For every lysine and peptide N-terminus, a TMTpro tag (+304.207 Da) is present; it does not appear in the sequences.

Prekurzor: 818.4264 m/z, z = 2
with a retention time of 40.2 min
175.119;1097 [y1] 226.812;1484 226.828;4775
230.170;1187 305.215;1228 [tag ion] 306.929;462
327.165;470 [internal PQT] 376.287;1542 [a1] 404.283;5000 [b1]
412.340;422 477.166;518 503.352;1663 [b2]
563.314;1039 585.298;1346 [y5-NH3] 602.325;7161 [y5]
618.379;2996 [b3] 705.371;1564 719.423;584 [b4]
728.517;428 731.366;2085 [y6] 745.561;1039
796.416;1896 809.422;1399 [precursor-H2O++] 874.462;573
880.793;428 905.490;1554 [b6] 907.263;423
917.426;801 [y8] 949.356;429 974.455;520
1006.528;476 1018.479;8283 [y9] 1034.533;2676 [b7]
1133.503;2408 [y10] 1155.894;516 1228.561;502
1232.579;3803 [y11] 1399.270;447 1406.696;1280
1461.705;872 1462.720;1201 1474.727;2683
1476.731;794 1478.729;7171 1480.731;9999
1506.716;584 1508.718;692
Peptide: VVDTGEEPQTTR, 0.99
Molecular formula: C62[13C]7H115N17[15N]2O26
Precursor error: -3.3 ppm
Explained intensity: 51%
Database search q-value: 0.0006
Measured neutral mass: 1634.838 Da

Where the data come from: The digesting enzyme was trypsin. Note that the instrument was Orbitrap Fusion Lumos.